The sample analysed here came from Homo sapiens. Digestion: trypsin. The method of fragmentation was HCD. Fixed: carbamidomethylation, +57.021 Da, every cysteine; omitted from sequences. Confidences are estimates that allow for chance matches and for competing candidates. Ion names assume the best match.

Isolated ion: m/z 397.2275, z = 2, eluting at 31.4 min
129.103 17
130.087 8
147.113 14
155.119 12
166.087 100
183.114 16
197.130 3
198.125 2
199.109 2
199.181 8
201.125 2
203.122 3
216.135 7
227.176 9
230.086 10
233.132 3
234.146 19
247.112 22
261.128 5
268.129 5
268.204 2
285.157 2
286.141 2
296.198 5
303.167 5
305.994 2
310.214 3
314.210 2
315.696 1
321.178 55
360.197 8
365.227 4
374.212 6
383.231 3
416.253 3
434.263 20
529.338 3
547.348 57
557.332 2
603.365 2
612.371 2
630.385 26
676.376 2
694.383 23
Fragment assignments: y1 +K at 147.11, y2 +S at 234.15, y3 +S at 321.18, y4 +I at 434.26, y5 +L at 547.35, y6 +M(ox) at 694.38, b2 +VM(ox) at 247.11, b3 +L at 360.20, y1-H2O at 129.10, y1-NH3 at 130.09, y2-H2O at 216.14, y3-H2O at 303.17, y4-H2O at 416.25, y5-H2O at 529.34, y6-CH4SO at 630.39, y6-H2O at 676.38, b2-CH4SO at 183.11, b3-CH4SO at 296.20, p-CH4SO(2+) at 365.23, int LI-CO at 199.18, int IS at 201.13, int LI at 227.18, int M(ox)L-CO at 233.13, int M(ox)L at 261.13, int LIS at 314.21, int M(ox)LI at 374.21
Match: VM(ox)LISSK, very likely
Modified residues: oxidation on M2; Monoisotopic mass: 792.4415 Da; Explained intensity: 69%; Protein match: NMDA receptor synaptonuclear signaling and neuronal migration factor (NSMF, Q6X4W1); Location: 348-354; Neutral mass: 792.440 Da; Order taken from the database: none